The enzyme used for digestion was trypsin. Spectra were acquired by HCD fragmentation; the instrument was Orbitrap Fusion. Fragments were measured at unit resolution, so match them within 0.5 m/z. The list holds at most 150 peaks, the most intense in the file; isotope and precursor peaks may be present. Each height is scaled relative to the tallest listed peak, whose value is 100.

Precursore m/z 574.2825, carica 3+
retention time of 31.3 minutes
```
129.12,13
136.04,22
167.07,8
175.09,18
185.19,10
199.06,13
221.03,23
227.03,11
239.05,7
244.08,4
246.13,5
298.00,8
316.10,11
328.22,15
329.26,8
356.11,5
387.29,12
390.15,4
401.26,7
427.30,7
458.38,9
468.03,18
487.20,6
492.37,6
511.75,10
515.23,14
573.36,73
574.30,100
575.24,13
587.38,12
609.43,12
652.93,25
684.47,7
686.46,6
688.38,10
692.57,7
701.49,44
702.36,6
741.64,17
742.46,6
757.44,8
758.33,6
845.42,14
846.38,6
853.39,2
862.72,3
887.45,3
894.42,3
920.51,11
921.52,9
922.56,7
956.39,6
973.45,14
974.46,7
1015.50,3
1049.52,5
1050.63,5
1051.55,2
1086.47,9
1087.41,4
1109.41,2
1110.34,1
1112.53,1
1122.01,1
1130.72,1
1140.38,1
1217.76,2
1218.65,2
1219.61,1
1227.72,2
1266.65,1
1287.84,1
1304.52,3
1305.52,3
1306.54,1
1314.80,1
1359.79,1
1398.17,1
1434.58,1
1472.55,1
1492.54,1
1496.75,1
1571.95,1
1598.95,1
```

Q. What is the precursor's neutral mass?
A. Subtract 1.00728 from the m/z and multiply the result by 3: 1719.826 Da.

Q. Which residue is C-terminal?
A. Arginine, symbol R.

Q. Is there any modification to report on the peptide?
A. Nope.

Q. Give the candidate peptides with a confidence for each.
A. YGVPSMIQSQDKPDR
Posterior probability: 99%
Runners-up: none

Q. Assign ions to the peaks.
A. 175.09 -> y1, 387.29 -> y3, 515.23 -> y4, 758.33 -> y6, 845.42 -> y7, 973.45 -> y8, 487.20 -> y8++, 1086.47 -> y9, 1217.76 -> y10, 609.43 -> y10++, 1304.52 -> y11, 652.93 -> y11++, 701.49 -> y12++, 468.03 -> y12+++, 221.03 -> b2, 956.39 -> y8-NH3, 136.04 -> imm Y, 846.38 -> y7 isotope, 974.46 -> y8 isotope, 1087.41 -> y9 isotope, 1218.65 -> y10 isotope, 1305.52 -> y11 isotope

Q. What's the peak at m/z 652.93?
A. m/z 652.93 is assigned as y11++, that is, the last 11 residues (SMIQSQDKPDR), charge 2+.

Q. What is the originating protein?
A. Aspartate--tRNA ligase, cytoplasmic (dars1.L, A0A8J0TR49), residues 61 to 75; it is shared, with other genes numbering 2.

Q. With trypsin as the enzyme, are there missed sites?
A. Zero.

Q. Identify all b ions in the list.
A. b2.